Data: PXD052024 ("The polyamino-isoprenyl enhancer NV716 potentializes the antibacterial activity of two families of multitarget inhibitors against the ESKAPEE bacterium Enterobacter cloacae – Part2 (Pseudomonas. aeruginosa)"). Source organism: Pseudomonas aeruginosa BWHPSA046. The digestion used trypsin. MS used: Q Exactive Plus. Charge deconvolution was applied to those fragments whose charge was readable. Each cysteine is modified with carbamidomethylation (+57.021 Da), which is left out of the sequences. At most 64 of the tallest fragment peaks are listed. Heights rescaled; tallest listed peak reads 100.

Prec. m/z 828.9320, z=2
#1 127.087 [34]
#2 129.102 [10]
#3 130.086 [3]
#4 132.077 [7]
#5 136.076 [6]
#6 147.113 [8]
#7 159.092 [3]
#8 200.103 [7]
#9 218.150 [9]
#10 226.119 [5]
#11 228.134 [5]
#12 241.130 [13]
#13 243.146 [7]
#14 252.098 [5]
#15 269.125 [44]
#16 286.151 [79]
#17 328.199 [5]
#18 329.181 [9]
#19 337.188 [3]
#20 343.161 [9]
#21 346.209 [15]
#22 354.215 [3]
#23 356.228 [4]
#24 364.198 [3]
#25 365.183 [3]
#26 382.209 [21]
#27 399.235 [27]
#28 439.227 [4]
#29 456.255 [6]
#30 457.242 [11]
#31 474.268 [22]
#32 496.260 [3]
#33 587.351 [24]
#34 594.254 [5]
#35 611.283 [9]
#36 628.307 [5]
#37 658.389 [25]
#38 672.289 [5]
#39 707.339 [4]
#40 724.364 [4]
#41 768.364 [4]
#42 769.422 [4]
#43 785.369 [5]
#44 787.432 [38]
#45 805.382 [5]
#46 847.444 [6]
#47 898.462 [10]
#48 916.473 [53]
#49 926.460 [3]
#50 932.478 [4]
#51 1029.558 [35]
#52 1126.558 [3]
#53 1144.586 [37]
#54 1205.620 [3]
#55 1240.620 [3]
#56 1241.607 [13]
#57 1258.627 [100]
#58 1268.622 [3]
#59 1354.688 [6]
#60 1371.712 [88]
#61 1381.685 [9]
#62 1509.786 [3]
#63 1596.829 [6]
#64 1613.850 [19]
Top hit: NK[Carbamyl]LNDLEEALQQAK - 90%
Bond coverage: 12 of 13 | From protein: Keratin, type II cytoskeletal 2 epidermal (KRT2, P35908) | Residues: 440-453 | Neutral mass: 1655.849 Da
Fragment annotation:
#1 127.087 [34] ?
#2 129.102 [10] y1-H2O+
#3 130.086 [3] y1-NH3+
#4 132.077 [7] ?
#5 136.076 [6] ?
#6 147.113 [8] y1+
#7 159.092 [3] ?
#8 200.103 [7] QA internal
#9 218.150 [9] y2+
#10 226.119 [5] ?
#11 228.134 [5] LN internal
#12 241.130 [13] ?
#13 243.146 [7] ?
#14 252.098 [5] ?
#15 269.125 [44] b2-NH3+
#16 286.151 [79] b2+
#17 328.199 [5] y3-H2O+
#18 329.181 [9] y3-NH3+
#19 337.188 [3] ?
#20 343.161 [9] LND internal
#21 346.209 [15] y3+
#22 354.215 [3] ?
#23 356.228 [4] ?
#24 364.198 [3] ?
#25 365.183 [3] ?
#26 382.209 [21] b3-NH3+
#27 399.235 [27] b3+
#28 439.227 [4] ?
#29 456.255 [6] y4-H2O+
#30 457.242 [11] y4-NH3+
#31 474.268 [22] y4+
#32 496.260 [3] ?
#33 587.351 [24] y5+
#34 594.254 [5] ?
#35 611.283 [9] b5-NH3+
#36 628.307 [5] b5+
#37 658.389 [25] y6+
#38 672.289 [5] ?
#39 707.339 [4] ?
#40 724.364 [4] b6-NH3+
#41 768.364 [4] ?
#42 769.422 [4] y7-H2O+
#43 785.369 [5] ?
#44 787.432 [38] y7+
#45 805.382 [5] ?
#46 847.444 [6] ?
#47 898.462 [10] y8-H2O+
#48 916.473 [53] y8+
#49 926.460 [3] ?
#50 932.478 [4] ?
#51 1029.558 [35] y9+
#52 1126.558 [3] ?
#53 1144.586 [37] y10+
#54 1205.620 [3] ?
#55 1240.620 [3] y11-H2O+
#56 1241.607 [13] y11-NH3+
#57 1258.627 [100] y11+
#58 1268.622 [3] ?
#59 1354.688 [6] y12-NH3+
#60 1371.712 [88] y12+
#61 1381.685 [9] ?
#62 1509.786 [3] ?
#63 1596.829 [6] ?
#64 1613.850 [19] ?